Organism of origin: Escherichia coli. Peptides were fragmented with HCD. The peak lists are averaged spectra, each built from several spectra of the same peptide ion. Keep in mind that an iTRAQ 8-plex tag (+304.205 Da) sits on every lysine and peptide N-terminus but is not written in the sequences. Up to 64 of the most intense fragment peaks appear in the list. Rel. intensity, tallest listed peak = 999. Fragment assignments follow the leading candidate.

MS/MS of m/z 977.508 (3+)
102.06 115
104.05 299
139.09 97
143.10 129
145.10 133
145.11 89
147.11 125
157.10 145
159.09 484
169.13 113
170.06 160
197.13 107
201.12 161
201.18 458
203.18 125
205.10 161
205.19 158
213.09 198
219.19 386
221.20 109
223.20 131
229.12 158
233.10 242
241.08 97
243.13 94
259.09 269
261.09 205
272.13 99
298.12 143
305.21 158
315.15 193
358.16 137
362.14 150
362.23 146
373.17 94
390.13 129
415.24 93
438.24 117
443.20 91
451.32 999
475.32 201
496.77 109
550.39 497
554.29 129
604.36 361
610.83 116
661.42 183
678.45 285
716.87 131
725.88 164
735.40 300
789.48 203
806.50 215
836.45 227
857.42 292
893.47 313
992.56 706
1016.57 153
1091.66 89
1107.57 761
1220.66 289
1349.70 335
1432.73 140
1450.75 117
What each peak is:
451.32  y1 +K
550.39  y2 +V
678.45  y3 +Q
806.50  y4 +Q
1091.66  y6 +VW
362.23  b1 +G
475.32  b2 +L
604.36  b3 +E
735.40  b4 +M
836.45  b5 +T
893.47  b6 +G
1107.57  b8 +VD
1220.66  b9 +L
1349.70  b10 +E
1450.75  b11 +T
661.42  y3-NH3
789.48  y4-NH3
1432.73  b11-H2O
157.10  int GV
201.12  int DL-CO
205.10  int MT-CO
229.12  int DL
233.10  int MT
241.08  int EE-H2O
243.13  int LE
259.09  int EE
261.09  int EM
272.13  int GVD
315.15  int WQ
358.16  int DLE
362.14  int EMT
373.17  int TGVD
390.13  int MEE
443.20  int WQQ
102.06  E immonium
104.05  M immonium
159.09  W immonium
305.21  whole tag
Best match: GLEMTGVDLETMEEVWQQVK
Probability: 0.99
Modified residues: only the fixed ones
Chemical formula: C114[13C]14H208N30[15N]2O41S2
Calculated monoisotopic mass: 2929.5027 Da
Explained intensity: 66%
Bonds covered: 15 of 19
From protein: Nucleoside triphosphate pyrophosphohydrolase (mazG, P0AEY3)
Species: Escherichia coli
Residues whose order the peaks leave open: V7-D8, M12-E14, V15-W16